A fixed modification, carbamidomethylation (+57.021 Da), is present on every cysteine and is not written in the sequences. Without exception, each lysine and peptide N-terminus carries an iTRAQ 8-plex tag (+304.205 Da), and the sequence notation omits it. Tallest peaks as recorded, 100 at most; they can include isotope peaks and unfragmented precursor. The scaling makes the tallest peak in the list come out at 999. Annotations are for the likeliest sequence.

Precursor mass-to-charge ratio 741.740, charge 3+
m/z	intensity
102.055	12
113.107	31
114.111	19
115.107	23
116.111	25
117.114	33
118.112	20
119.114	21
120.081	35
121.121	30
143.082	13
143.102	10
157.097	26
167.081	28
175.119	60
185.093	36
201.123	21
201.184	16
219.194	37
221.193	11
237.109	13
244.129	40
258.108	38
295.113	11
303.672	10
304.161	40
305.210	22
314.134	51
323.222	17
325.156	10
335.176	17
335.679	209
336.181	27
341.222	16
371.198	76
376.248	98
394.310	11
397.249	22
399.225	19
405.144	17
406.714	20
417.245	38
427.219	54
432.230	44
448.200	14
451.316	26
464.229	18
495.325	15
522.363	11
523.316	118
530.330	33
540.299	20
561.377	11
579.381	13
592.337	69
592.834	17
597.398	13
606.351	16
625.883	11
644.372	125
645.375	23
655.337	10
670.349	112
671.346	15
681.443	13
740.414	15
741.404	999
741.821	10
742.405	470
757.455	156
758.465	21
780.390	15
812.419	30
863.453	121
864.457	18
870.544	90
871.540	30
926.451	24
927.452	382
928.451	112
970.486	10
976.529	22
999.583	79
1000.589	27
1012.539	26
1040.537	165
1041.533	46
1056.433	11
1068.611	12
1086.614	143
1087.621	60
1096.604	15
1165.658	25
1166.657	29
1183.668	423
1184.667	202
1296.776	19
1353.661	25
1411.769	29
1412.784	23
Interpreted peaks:
175.119	y1+ +R
304.161	y2+ +E
417.245	y3+ +L
530.330	y4+ +L
644.372	y5+ +N
757.455	y6+ +I
870.544	y7+ +L
999.583	y8+ +E
1086.614	y9+ +S
1183.668	y10+ +P
592.337	y10++
1411.769	y12+ +DL
376.248	b1+ +A
523.316	b2+ +F
670.349	b3+ +M[+15.9949]
812.419	b5+ +AA
927.452	b6+ +D
1040.537	b7+ +L
1353.661	b10+ +PSE
1068.611	y9-H2O+
1165.658	y10-H2O+
606.351	b3-CH4SO+
863.453	b6-CH4SO+
495.325	a2+
1012.539	a7+
143.082	internal-AA
157.097	internal-PS-CO
167.081	internal-PS-H2O
185.093	internal-PS
258.108	internal-AAD
295.113	internal-FM[+15.9949]
314.134	internal-PSE
405.144	internal-M[+15.9949]AAD
427.219	internal-LPSE
540.299	internal-PSELI
102.055	imm. E
305.210	cleaved tag
113.107	tag reporter
114.111	tag reporter
115.107	tag reporter
116.111	tag reporter
117.114	tag reporter
118.112	tag reporter
119.114	tag reporter
121.121	tag reporter
592.834	y10++ isotope
645.375	y5+ isotope
671.346	b3+ isotope
758.465	y6+ isotope
864.457	b6-CH4SO+ isotope
871.540	y7+ isotope
928.451	b6+ isotope
1000.589	y8+ isotope
1041.533	b7+ isotope
1087.621	y9+ isotope
1166.657	y10-H2O+ isotope
1184.667	y10+ isotope
1412.784	y12+ isotope
Best match: AFM[+15.9949]AADLPSELINLLER
Probability: 99%
Modifications: oxidation on M3
Share of listed intensity explained: 60%
Species: Phaeodactylum tricornutum

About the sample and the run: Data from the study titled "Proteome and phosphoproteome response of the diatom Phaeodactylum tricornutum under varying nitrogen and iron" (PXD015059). The material is from Phaeodactylum tricornutum. Experimental condition: material: cells. The protease here was trypsin. Measurements were performed with LTQ Orbitrap Velos as the instrument.